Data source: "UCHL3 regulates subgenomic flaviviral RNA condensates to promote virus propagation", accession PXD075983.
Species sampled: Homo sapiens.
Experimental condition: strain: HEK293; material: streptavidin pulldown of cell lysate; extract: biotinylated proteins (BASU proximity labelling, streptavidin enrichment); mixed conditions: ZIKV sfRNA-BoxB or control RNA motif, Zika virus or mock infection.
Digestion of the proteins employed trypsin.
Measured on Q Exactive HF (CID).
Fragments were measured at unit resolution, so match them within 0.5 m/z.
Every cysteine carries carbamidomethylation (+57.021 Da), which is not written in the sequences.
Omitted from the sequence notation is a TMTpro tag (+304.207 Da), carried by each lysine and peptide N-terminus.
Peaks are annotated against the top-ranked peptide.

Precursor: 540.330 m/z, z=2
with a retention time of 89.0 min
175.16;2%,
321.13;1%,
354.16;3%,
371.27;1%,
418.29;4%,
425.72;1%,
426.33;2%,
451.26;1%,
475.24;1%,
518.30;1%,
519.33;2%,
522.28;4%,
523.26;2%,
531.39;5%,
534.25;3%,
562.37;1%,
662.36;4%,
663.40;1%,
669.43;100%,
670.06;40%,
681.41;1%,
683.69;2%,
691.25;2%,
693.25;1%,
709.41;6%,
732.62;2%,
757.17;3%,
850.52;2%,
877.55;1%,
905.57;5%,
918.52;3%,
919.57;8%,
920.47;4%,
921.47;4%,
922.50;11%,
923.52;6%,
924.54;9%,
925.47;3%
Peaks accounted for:
m/z 175.16: y1
m/z 371.27: y3
m/z 662.36: y6
m/z 418.29: b1
m/z 709.41: b4
m/z 905.57: b6
m/z 354.16: y3-NH3
m/z 534.25: a3
m/z 531.39: prec-H2O++
m/z 663.40: y6 isotope
Proposed sequence: LGSFPVR
Probability correct: 0.90
Runners-up: -
PTMs: only the fixed ones | Chemical formula: C44[13C]7H83N11[15N]2O12 | Monoisotopic mass: 1078.6460 Da | Matched intensity: 14% | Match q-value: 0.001 | Protein: Nuclear pore complex protein Nup133 (NUP133, Q8WUM0) | Residues: 624-630 | Species: Homo sapiens | Neutral mass: 1078.645 Da